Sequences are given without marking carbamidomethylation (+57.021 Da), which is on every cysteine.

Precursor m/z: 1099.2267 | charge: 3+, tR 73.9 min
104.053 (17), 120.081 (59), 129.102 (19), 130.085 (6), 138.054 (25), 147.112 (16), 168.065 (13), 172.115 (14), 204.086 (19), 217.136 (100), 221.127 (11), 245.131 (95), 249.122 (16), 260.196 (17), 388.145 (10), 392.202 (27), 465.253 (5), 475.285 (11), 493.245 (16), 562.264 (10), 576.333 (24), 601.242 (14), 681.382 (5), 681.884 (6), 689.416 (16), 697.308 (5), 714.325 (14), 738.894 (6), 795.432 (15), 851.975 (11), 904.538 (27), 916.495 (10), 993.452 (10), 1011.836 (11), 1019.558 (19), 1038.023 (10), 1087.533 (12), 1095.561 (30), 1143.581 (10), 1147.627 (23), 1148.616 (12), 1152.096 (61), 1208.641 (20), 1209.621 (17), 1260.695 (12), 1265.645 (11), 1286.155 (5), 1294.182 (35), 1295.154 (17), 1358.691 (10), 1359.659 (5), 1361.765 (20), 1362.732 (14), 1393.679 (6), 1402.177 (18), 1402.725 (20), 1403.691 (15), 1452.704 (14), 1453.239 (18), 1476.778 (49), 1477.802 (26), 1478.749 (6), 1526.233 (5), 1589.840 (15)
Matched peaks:
ion	m/z
y1 +K	147.112
y2 +I	260.196
y5 +SGA	475.285
y6 +T	576.333
y7 +I	689.416
y9 +SK	904.538
y10 +D	1019.558
y11 +Q	1147.627
y12 +L	1260.695
y13 +T	1361.765
y13^2	681.382
y14 +D	1476.778
y14^2	738.894
y15 +I	1589.840
y15^2	795.432
y16^2 +L	851.975
y17^2 +E	916.495
y20^2 +DNE	1095.561
y21^2 +L	1152.096
y22^2 +I	1208.641
y23^2 +N	1265.645
y24^2 +G	1294.182
y25^2 +E	1358.691
b2 +ML	245.131
b3 +F	392.202
b4 +T	493.245
b9	993.452
y1-H2O	129.102
y1-NH3	130.085
y21-NH3^2	1143.581
y26-NH3^2	1393.679
b5-H2O	562.264
b25-H2O^2	1402.177
a2	217.136
a4	465.253
internal-FT-CO	221.127
internal-FT	249.122
internal-SEGN	388.145
immonium M	104.053
immonium F	120.081
y13^2 13C	681.884
Possible sequences:
1. MLFTSEGNILDNEELIDTLQDSKITSGAIK, probability 99%
Formula: C142H235N35O52S
Explained intensity: 74%
Source protein: Dynein axonemal heavy chain 6 (DNAH6, Q9C0G6)
Location: 3242-3271
Observed mass: 3294.658 Da
Order taken from the database: M1-L2, D11-E13, S22-K23, S26-A28

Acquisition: organism=Homo sapiens. Conditions of this sample: material: ejaculated spermatozoa. Peptides were produced with trypsin as the protease. The method of fragmentation was HCD.